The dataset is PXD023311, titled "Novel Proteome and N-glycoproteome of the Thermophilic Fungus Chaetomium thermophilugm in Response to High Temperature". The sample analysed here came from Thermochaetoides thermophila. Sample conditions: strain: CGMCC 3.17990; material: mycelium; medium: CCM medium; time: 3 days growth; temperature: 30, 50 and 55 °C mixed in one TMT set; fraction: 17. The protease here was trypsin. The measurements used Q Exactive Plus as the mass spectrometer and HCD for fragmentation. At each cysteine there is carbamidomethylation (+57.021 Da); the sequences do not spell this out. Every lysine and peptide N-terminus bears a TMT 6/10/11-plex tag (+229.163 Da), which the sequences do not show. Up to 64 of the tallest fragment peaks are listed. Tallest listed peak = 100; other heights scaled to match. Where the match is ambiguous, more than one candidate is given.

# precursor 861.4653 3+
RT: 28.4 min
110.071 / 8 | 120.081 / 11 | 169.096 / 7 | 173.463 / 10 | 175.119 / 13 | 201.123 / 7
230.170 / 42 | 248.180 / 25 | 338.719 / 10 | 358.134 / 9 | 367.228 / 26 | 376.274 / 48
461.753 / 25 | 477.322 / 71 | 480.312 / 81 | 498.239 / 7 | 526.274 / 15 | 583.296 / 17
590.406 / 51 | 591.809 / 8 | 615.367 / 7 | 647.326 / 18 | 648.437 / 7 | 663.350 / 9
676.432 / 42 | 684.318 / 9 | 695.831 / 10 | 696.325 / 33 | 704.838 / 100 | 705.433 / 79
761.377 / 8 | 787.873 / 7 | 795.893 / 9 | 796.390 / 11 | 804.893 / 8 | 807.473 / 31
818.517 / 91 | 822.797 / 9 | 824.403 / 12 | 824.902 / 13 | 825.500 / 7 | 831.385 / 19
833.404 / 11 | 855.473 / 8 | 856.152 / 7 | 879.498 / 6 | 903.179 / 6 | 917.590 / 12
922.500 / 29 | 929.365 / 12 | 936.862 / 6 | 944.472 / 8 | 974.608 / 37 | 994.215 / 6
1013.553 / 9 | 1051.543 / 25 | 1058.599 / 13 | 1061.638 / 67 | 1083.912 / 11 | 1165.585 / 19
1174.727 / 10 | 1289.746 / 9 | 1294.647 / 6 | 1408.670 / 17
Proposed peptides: {"HLPVMDENQDISGVLDITK": "very strong"}
PTMs: only the fixed ones; Molecular formula: C107[13C]8H190N26[15N]2O36S; Calculated mass: 2581.3827 Da; Bonds covered: 17 of 18; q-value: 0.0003; From protein: Putative 40S ribosomal protein (CTHT_0018890, G0S2Y0); Protein's organism: Chaetomium thermophilum; Precursor neutral mass: 2581.374 Da
Peaks accounted for: 376.27 y1, 477.32 y2, 590.41 y3, 705.43 y4, 818.52 y5, 917.59 y6, 974.61 y7, 1061.64 y8, 1174.73 y9, 1289.75 y10, 367.23 b1, 480.31 b2, 676.43 b4, 338.72 b4 2+, 807.47 b5, 922.50 b6, 461.75 b6 2+, 1051.54 b7, 526.27 b7 2+, 1165.59 b8, 583.30 b8 2+, 647.33 b9 2+, 1408.67 b10, 704.84 b10 2+, 761.38 b11 2+, 804.89 b12 2+, 833.40 b13 2+, 695.83 b10-H2O 2+, 696.33 b10-NH3 2+, 795.89 b12-H2O 2+, 796.39 b12-NH3 2+, 824.40 b13-H2O 2+, 648.44 a4, 201.12 int. IS, 358.13 int. NQD, 110.07 immonium H, 230.17 tag ion, 824.90 b13-H2O 2+ isotope